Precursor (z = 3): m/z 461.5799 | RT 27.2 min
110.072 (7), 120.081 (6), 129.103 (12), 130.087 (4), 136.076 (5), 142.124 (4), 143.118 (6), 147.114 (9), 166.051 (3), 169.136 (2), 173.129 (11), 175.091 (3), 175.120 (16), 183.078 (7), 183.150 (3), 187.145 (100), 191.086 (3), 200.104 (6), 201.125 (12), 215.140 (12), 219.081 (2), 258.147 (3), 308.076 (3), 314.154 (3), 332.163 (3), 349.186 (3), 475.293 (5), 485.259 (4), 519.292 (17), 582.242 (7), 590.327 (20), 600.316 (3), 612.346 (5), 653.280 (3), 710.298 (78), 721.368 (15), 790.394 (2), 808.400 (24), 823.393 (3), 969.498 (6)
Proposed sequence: AQTLDELHSLQK
How sure: 90%
Molecular formula: C59H99N17O21
Calculated monoisotopic mass: 1381.7201 Da
Precursor error: -1.6 ppm
Share of listed intensity explained: 15%
Bond coverage: 5 of 11
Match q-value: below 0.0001
Observed mass: 1381.718 Da
Peak annotations:
110.072 7 H immonium
120.081 6 none
129.103 12 y1-H2O
130.087 4 y1-NH3
136.076 5 none
142.124 4 none
143.118 6 none
147.114 9 y1
166.051 3 none
169.136 2 none
173.129 11 none
175.091 3 none
175.120 16 none
183.078 7 b2-NH3
183.150 3 none
187.145 100 none
191.086 3 none
200.104 6 b2
201.125 12 none
215.140 12 none
219.081 2 none
258.147 3 y2-NH3
308.076 3 none
314.154 3 none
332.163 3 none
349.186 3 none
475.293 5 y4
485.259 4 y8++
519.292 17 none
582.242 7 none
590.327 20 none
600.316 3 none
612.346 5 y5
653.280 3 none
710.298 78 none
721.368 15 none
790.394 2 none
808.400 24 none
823.393 3 none
969.498 6 y8

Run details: Protein cleavage by trypsin. Fragmentation: HCD.